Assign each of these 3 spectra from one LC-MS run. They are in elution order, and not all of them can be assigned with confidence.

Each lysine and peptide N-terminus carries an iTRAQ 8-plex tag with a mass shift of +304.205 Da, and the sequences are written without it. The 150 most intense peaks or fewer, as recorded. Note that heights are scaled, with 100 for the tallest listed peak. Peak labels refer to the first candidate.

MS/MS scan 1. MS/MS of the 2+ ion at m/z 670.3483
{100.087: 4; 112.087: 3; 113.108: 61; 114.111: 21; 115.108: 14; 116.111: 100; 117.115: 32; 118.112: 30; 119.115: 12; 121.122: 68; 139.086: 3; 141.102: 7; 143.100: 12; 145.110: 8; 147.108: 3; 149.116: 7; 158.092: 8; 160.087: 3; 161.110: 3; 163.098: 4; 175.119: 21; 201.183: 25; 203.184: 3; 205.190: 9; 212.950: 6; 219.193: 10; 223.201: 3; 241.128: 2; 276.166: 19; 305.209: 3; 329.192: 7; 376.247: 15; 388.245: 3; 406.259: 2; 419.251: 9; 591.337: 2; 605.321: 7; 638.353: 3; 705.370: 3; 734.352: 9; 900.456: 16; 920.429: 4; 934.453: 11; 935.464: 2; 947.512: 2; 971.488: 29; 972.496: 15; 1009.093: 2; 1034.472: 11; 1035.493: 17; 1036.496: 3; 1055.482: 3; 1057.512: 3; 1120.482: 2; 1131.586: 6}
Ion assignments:
m/z 116.111: tag reporter
m/z 121.122: tag reporter
m/z 113.108: tag reporter
m/z 117.115: tag reporter
m/z 118.112: tag reporter
m/z 175.119: y(1)
m/z 114.111: tag reporter
m/z 276.166: y(2)
m/z 115.108: tag reporter
m/z 119.115: tag reporter
m/z 419.251: b(1)
m/z 734.352: b(4)
m/z 158.092: y(1)-NH3
m/z 605.321: b(3)
m/z 920.429: y(8)
m/z 112.087: imm. R-NH3
Hits:
1) NGEEISETR picked at isotope +1 - highly likely

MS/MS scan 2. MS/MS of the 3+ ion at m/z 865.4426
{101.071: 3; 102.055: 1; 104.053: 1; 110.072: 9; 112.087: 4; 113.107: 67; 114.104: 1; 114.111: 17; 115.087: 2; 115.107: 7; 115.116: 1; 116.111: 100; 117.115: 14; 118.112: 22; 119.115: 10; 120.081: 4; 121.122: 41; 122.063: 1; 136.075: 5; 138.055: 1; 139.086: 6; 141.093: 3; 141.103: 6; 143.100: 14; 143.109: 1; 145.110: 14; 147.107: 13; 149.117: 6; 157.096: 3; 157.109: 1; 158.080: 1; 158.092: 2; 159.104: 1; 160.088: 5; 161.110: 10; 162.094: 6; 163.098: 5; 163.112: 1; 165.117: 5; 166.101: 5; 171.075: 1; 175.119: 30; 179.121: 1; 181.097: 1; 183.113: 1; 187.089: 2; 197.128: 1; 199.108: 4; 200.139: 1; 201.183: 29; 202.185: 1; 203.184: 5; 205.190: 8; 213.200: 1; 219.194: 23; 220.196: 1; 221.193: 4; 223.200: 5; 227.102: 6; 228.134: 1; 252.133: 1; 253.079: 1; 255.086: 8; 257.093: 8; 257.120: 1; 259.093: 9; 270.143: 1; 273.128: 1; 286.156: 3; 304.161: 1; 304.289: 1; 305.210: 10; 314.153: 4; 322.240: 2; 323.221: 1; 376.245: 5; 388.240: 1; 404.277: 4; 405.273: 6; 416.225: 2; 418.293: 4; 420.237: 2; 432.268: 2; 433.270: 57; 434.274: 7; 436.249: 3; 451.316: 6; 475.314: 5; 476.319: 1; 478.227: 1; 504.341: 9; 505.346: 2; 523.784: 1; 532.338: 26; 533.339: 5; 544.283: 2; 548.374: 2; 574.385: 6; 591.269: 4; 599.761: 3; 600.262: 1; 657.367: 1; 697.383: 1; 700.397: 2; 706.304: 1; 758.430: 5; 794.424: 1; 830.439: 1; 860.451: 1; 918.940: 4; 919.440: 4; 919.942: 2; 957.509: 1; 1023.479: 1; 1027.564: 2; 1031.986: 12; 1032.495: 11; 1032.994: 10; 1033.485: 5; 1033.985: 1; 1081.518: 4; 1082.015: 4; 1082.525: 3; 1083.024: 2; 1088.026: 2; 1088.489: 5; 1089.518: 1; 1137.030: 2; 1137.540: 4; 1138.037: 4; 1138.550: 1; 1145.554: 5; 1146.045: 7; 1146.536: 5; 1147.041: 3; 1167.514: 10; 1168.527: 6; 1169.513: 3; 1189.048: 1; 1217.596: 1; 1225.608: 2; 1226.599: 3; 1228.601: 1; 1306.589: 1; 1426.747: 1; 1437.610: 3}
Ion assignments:
m/z 116.111: tag reporter
m/z 113.107: tag reporter
m/z 121.122: tag reporter
m/z 175.119: y(1)
m/z 118.112: tag reporter
m/z 114.111: tag reporter
m/z 117.115: tag reporter
m/z 305.210: cleaved tag
m/z 119.115: tag reporter
m/z 110.072: imm. H
m/z 115.107: tag reporter
m/z 574.385: b(3)
m/z 136.075: imm. Y
m/z 376.245: b(1)
m/z 475.314: b(2)
m/z 160.088: y(3) 2+
m/z 112.087: imm. R-NH3
m/z 101.071: imm. Q
m/z 416.225: y(4)
m/z 158.092: y(1)-NH3
m/z 544.283: y(5)
m/z 794.424: y(7)
m/z 657.367: y(6)
m/z 476.319: b(2) 13C
m/z 115.116: tag reporter
m/z 157.109: y(1)-H2O
m/z 114.104: tag reporter
Hits:
1) AVVPSGYLDDDTVYHLQPSGR picked at isotope +1 - about even

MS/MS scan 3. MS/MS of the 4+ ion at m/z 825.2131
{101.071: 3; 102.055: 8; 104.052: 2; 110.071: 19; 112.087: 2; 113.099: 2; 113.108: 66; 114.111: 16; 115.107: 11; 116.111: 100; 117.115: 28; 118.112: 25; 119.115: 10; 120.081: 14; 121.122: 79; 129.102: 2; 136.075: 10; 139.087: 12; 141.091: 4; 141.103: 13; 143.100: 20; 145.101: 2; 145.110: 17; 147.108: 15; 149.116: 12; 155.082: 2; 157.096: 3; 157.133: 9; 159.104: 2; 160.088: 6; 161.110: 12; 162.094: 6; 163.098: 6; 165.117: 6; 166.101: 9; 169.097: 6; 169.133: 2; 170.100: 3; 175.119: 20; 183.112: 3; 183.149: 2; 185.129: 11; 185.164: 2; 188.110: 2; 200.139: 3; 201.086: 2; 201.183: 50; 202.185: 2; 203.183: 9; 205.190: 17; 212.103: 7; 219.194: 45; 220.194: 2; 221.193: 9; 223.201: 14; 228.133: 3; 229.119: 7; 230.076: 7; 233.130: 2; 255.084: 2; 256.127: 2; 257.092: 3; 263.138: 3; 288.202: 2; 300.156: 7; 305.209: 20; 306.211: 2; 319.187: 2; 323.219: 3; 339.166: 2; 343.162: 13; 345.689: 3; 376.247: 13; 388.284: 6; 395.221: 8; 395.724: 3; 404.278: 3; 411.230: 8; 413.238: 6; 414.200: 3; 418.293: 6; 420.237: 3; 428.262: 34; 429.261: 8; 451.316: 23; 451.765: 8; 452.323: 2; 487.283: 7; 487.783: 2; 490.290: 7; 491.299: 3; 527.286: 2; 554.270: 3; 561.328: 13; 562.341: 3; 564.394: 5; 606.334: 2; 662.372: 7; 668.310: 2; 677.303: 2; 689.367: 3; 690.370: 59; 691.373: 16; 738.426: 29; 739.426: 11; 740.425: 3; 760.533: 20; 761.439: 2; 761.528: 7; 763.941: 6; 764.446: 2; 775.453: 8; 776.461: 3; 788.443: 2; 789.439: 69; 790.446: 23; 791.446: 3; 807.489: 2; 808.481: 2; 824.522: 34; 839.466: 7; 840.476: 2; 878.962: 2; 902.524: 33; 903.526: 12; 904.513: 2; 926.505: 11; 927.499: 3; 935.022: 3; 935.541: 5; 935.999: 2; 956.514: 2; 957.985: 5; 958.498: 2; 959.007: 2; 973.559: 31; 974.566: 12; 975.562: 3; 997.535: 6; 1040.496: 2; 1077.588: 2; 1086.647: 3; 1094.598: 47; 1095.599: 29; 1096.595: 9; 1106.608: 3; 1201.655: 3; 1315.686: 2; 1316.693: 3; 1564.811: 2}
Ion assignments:
m/z 116.111: tag reporter
m/z 121.122: tag reporter
m/z 789.439: b(5)
m/z 113.108: tag reporter
m/z 690.370: b(4)
m/z 1094.598: y(11)
m/z 428.262: y(4)
m/z 902.524: b(6)
m/z 973.559: b(7)
m/z 1095.599: y(11) 13C
m/z 738.426: y(7)
m/z 117.115: tag reporter
m/z 118.112: tag reporter
m/z 790.446: b(5) 13C
m/z 305.209: cleaved tag
m/z 175.119: y(1)
m/z 691.373: b(4) 13C
m/z 114.111: tag reporter
m/z 343.162: internal LND
m/z 376.247: b(1)
m/z 141.103: internal PA-CO
m/z 561.328: b(3)
m/z 974.566: b(7) 13C
m/z 903.526: b(6) 13C
m/z 739.426: y(7) 13C
m/z 185.129: internal LA
m/z 926.505: y(9)
m/z 115.107: tag reporter
m/z 119.115: tag reporter
m/z 157.133: internal LA-CO
m/z 1096.595: y(11) 13C2
m/z 411.230: y(4)-NH3
m/z 102.055: imm. E
m/z 230.076: internal ND
m/z 300.156: internal AEV
m/z 839.466: y(8)
m/z 229.119: internal EV
m/z 662.372: a(4)
m/z 212.103: internal PN
m/z 490.290: b(2)
m/z 413.238: internal AEVL
m/z 997.535: y(10)
m/z 169.097: internal PA
m/z 763.941: y(12) 2+
m/z 228.133: internal LN
m/z 157.096: internal GV
m/z 200.139: internal LN-CO
m/z 975.562: b(7) 13C2
m/z 1316.693: b(10)
m/z 935.022: y(15) 2+
m/z 791.446: b(5) 13C2
m/z 414.200: internal NAEV
m/z 1106.608: y(18) 2+
m/z 740.425: y(7) 13C2
m/z 1086.647: b(8)
m/z 420.237: y(8) 2+
m/z 1201.655: b(9)
m/z 129.102: internal GV-CO
m/z 112.087: imm. R-NH3
m/z 840.476: y(8) 13C
m/z 764.446: y(12) 2+ 13C
m/z 1077.588: y(11)-NH3
m/z 956.514: b(7)-NH3
m/z 761.439: a(5)
m/z 155.082: internal PG
m/z 201.086: internal AE
m/z 306.211: cleaved tag 13C
m/z 256.127: internal PAS
Hits:
1) ANAEVLALDN(+0.98)ILNDKPASTPNVPGVR - highly likely

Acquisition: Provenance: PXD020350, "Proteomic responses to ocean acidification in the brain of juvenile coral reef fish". Sample origin: Acanthochromis polyacanthus. The study examines how elevated CO2 (short-term, long-term developmental and inter-generational exposure) affects the brain proteome of 5-week-old juvenile spiny damselfish whose parents were either behaviourally sensitive or tolerant to elevated CO2. Pools of three brains per treatment and parental phenotype were labelled with iTRAQ 8-plex, giving two experiments (two family lines) each mixing four CO2 treatments for two parental phenotypes. Recorded for this sample: material: whole brain; time: juvenile, 5 weeks old; extract: protein, tryptic peptides, SCX fractionated; mixed channels: control and elevated CO2 (short-term, long-term, inter-generational) for sensitive and tolerant parental phenotypes. Proteins were cut into peptides with trypsin. Mass spectrometer used: Q Exactive HF.